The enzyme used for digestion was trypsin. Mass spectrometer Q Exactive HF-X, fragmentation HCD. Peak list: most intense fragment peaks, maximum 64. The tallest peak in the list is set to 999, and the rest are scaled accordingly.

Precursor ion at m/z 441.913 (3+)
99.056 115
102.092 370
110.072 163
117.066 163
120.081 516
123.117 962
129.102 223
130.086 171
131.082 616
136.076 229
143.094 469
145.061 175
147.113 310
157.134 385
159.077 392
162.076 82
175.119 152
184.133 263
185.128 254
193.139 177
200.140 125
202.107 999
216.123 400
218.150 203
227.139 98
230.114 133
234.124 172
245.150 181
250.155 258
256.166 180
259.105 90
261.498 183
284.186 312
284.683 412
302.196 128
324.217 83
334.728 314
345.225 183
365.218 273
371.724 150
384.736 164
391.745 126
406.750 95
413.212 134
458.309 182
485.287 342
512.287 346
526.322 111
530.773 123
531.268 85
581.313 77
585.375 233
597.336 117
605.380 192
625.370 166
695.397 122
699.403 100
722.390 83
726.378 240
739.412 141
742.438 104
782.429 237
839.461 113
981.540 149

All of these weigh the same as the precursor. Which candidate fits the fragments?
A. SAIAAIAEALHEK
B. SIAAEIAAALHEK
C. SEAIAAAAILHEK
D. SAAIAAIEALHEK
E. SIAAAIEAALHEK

D fits best. Per candidate, the matched b and y ions number 6 for A, 5 for B, 2 for C, 8 for D and 4 for E.

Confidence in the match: high, 99%
Marked peaks: {"110.072": "H immonium", "129.102": "y1-H2O+", "130.086": "y1-NH3+", "131.082": "a2+", "147.113": "y1+", "159.077": "b2+", "230.114": "b3+", "413.212": "y3+", "597.336": "y5+", "726.378": "y6+", "839.461": "y7+", "981.540": "y9+"}
Probably mixed in: GSNLFFAK [z=2] - b2+ 145.061, y2+ 218.150, b3+ 259.105, y3+ 365.218, y4+ 512.287, y5+ 625.370, y6+ 739.412